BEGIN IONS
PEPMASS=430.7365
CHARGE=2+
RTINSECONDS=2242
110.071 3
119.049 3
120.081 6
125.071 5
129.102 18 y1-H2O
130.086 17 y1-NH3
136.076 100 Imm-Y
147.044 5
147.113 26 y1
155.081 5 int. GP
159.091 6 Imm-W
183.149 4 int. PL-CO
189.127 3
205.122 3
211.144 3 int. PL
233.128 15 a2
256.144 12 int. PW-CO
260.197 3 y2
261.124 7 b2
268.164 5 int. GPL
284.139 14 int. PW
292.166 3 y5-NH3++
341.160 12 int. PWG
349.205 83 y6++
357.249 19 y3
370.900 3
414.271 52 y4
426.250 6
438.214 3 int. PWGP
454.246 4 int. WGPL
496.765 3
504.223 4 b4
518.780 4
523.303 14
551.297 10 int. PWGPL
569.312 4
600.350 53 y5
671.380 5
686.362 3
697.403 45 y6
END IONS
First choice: YPWGPLK
Certainty: almost certain, 99%
Formula: C44H61N9O9
Bond coverage: 6 of 6

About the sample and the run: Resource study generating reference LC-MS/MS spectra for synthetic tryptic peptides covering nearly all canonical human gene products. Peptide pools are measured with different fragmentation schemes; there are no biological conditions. Sample details: run type: standard. The technique used to fragment the peptides was HCD. The sample consists of synthetic peptides.